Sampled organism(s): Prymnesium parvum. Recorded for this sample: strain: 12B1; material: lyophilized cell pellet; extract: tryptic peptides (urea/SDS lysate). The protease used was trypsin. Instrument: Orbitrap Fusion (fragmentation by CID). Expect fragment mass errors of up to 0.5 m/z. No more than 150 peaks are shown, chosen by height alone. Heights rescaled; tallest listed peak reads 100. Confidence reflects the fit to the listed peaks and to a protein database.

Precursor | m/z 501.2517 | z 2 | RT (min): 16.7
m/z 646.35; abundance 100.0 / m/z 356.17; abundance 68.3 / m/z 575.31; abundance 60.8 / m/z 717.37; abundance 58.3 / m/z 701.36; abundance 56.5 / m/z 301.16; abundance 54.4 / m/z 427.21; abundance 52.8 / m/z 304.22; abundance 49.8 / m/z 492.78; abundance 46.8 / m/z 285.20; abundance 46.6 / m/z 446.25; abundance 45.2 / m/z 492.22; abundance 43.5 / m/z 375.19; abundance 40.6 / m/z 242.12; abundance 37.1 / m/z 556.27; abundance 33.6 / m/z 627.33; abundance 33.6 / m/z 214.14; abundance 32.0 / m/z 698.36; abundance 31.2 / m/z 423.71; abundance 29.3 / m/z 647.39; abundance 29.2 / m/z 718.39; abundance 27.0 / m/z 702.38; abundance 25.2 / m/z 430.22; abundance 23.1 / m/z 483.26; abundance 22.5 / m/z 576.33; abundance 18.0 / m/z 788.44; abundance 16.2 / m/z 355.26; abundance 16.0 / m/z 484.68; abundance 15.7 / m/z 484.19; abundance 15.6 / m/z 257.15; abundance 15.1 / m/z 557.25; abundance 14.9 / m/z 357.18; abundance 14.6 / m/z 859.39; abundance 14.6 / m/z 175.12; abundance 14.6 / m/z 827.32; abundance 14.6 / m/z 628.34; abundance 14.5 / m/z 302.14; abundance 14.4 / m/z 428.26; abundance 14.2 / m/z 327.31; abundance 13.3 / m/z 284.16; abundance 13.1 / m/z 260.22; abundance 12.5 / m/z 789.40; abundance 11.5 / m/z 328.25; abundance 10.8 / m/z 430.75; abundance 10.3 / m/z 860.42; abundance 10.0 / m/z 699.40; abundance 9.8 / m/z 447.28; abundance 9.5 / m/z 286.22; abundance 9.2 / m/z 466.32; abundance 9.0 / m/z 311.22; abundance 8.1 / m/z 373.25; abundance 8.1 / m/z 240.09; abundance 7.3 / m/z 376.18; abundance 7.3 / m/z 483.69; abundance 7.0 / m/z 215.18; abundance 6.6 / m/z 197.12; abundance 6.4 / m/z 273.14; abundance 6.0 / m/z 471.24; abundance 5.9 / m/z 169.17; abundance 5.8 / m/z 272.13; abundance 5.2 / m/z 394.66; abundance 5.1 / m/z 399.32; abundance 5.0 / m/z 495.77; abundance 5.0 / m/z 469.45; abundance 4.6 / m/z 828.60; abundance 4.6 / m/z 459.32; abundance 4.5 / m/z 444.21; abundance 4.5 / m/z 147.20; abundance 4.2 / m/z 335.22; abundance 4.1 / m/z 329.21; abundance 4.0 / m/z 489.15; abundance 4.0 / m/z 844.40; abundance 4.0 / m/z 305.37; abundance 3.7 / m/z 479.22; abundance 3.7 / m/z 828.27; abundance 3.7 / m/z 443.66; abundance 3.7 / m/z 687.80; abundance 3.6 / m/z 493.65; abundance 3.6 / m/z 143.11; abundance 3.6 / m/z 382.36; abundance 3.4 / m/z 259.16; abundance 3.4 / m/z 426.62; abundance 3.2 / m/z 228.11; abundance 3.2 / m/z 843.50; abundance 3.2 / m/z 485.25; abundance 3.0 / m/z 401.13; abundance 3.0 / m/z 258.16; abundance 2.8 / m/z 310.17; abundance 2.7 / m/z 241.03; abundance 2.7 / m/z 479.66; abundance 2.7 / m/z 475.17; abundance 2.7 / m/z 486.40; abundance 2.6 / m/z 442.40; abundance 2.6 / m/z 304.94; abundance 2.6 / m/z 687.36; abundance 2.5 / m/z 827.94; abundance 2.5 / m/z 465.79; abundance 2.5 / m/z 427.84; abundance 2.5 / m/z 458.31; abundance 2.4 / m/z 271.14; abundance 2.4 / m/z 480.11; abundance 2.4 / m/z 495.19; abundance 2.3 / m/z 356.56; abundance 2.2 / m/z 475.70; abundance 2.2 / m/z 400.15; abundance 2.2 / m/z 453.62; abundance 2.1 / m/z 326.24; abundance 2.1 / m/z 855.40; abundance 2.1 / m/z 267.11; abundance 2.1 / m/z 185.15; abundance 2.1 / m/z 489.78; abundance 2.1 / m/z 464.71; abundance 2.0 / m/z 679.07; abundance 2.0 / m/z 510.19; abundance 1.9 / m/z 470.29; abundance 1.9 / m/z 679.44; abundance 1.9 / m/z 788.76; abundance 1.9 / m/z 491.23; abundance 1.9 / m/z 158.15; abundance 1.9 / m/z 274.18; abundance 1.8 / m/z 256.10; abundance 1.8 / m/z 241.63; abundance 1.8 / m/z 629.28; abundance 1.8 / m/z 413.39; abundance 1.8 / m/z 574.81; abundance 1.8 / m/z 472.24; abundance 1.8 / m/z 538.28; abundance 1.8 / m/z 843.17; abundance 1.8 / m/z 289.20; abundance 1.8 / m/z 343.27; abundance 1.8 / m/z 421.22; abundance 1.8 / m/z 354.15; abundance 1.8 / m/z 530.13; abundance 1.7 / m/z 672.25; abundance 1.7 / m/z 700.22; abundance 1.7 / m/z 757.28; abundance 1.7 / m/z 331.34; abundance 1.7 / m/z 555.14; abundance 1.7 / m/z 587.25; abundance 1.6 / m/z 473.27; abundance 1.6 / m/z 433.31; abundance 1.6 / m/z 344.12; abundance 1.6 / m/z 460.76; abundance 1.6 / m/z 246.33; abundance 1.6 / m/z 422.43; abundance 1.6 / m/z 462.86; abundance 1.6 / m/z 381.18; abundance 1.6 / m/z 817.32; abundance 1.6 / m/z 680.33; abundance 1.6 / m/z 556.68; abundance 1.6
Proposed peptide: AAAAAAEAAER
Reliability: 99%
Theoretical neutral mass: 1000.4938 Da
Error: -4.9 ppm
Bond coverage: 9 of 10
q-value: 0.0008
Order not shown by the fragments: none
Ion assignments: 175.12 y1, 304.22 y2, 375.19 y3, 446.25 y4, 575.31 y5, 646.35 y6, 717.37 y7, 788.44 y8, 859.39 y9, 430.22 y9 2+, 143.11 b2, 214.14 b3, 285.20 b4, 356.17 b5, 427.21 b6, 556.27 b7, 627.33 b8, 698.36 b9, 827.32 b10, 267.11 b4-H2O, 257.15 a4, 492.22 parent-H2O 2+, 376.18 y3 isotope, 447.28 y4 isotope, 576.33 y5 isotope, 647.39 y6 isotope, 718.39 y7 isotope, 860.42 y9 isotope